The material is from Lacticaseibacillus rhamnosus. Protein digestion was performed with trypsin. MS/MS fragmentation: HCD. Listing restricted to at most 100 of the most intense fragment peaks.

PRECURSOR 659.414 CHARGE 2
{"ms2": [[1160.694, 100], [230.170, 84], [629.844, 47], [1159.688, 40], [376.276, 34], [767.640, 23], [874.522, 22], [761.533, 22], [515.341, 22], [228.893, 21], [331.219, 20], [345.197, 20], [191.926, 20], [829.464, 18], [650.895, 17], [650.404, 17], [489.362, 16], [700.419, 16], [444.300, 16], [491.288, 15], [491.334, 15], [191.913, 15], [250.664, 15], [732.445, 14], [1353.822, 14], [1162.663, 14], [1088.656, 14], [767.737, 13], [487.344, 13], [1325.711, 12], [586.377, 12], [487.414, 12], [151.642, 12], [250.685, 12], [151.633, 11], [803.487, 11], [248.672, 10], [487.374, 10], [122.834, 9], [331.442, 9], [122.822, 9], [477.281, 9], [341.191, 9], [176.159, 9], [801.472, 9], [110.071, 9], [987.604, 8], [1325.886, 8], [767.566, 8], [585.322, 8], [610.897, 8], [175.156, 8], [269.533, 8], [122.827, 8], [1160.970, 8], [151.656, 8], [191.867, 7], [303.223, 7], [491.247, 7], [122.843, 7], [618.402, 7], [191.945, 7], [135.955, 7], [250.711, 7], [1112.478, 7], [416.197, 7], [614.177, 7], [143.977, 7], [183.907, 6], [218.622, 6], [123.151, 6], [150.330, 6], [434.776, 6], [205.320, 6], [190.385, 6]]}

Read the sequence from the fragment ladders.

Precursor (2+) at m/z 659.414: neutral mass 1316.813 Da.

From the C-terminus, the y series, with water plus one proton (19.018) as its origin:
y1 376.276: +357.258 = K(+229.16)
y2 489.362: +113.086 = L/I
y3 618.402: +129.040 = E
y4 732.445: +114.043 = N
y5 803.487: +71.042 = A
y6 874.522: +71.035 = A
y7 987.604: +113.082 = L/I
From the last y ion up to MH+: 330.22 = T with the terminal +229.16

b series, reading in from the N-terminus, initial value a proton (1.007):
b1 331.219: +330.212 = T with the terminal +229.16
b2 444.300: +113.081 = L/I
b3 515.341: +71.041 = A
b4 586.377: +71.036 = A
b5 700.419: +114.042 = N
b6 829.464: +129.045 = E
Remaining mass between the last b ion and MH+ - H2O: 470.35 = a gap consistent with K(+229.16) + L/I

Peptide: (+229.16)-TLAANEIK(+229.16) | calculated mass: 1316.807 Da. The masses do not tell L from I, so that choice is not read from the ladders.

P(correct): 0.99
Peak annotations: 376.276 -> y1, 489.362 -> y2, 618.402 -> y3, 732.445 -> y4, 803.487 -> y5, 874.522 -> y6, 987.604 -> y7, 331.219 -> b1, 444.300 -> b2, 515.341 -> b3, 586.377 -> b4, 700.419 -> b5, 829.464 -> b6, 303.223 -> a1, 487.344 -> a3, 801.472 -> a6, 650.404 -> precursor-H2O(2+), 650.895 -> precursor-NH3(2+), 230.170 -> intact tag